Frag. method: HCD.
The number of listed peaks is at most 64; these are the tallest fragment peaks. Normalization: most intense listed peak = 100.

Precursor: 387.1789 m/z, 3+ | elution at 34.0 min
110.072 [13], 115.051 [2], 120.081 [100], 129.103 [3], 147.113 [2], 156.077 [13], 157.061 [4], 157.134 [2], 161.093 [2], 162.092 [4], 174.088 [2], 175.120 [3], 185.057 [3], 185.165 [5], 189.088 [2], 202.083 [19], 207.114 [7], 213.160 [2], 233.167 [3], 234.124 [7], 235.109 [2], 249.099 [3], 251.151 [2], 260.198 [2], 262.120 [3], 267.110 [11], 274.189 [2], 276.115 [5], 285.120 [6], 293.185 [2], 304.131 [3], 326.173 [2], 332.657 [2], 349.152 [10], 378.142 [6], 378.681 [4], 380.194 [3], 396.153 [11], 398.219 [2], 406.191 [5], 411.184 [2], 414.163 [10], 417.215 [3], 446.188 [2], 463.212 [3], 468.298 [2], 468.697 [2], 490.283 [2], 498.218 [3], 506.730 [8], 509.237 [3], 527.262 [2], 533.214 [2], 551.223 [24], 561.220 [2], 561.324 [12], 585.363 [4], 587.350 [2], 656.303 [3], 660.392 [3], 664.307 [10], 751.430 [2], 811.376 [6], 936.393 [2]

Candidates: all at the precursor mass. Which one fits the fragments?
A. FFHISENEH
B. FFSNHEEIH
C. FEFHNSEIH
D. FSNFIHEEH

Candidate D: FSNFIHEEH.

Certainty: 99%
Fragment assignments: 120.081 is immonium F, 551.223 is y4+, 202.083 is internal SN, 110.072 is immonium H, 156.077 is y1+, 396.153 is y3-H2O+, 267.110 is y2-H2O+, 664.307 is y5+, 349.152 is b3+, 414.163 is y3+, 506.730 is y8++, 234.124 is internal NF-CO, 207.114 is a2+, 285.120 is y2+, 811.376 is y6+, 276.115 is y4++, 406.191 is y6++, 509.237 is internal IHEE, 380.194 is internal IHE, 498.218 is y8-NH3++, 463.212 is y7++, 262.120 is internal NF, 533.214 is y4-H2O+, 332.657 is y5++, 251.151 is internal IH, 235.109 is b2+, 527.262 is internal FIHE, 398.219 is internal FIH, 174.088 is internal SN-CO